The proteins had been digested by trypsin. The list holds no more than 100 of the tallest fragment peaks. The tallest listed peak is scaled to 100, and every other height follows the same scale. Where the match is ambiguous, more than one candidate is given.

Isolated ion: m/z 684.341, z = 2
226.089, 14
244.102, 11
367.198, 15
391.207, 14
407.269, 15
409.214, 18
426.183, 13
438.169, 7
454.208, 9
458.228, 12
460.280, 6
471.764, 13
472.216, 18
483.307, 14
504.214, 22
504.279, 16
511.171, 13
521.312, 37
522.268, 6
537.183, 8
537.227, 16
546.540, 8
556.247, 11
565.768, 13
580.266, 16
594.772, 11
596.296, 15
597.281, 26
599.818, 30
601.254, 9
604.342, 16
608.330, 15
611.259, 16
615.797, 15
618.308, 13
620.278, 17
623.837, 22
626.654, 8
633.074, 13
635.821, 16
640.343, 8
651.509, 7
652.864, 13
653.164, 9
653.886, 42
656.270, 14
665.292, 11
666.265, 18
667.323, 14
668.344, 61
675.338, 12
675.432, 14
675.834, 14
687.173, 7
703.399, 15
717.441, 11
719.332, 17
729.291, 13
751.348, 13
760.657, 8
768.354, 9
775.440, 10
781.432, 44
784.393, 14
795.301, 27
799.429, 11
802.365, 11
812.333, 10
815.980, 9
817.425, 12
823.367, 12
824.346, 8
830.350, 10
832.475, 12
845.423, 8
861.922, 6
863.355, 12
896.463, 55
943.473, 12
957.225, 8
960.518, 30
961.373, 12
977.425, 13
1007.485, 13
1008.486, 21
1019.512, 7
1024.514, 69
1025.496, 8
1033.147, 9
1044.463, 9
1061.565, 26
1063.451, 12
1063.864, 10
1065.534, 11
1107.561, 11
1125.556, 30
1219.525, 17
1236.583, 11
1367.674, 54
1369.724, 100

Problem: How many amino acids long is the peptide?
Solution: Length: 11 residues.

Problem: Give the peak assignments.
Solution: y3 +FLK (407.27), y4 +N (521.31), y5 +M[Oxidation] (668.34), y6 +L (781.43), y7 +D (896.46), y8 +Q (1024.51), y9 +T (1125.56), b4 (472.22), y4-NH3 (504.28), y8-CH4SO (960.52), y8-NH3 (1007.49), y9-CH4SO (1061.57), y9-H2O (1107.56), y10-NH3 (1236.58), y10-H2O++ (618.31), b4-H2O (454.21), b7-NH3 (830.35), p-H2O++ (675.34), p-NH3++ (675.83), p (1367.67), int TQDL (458.23), int QDLM[Oxidation] (504.21)

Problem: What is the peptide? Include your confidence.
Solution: NQTQDLM[Oxidation]NFLK 99%

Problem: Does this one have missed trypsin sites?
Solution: No missed sites.

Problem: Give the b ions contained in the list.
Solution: b4.

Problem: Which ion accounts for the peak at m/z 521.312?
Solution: Peak at m/z 521.312, assigned y4: the last 4 residues (NFLK), charge 1+.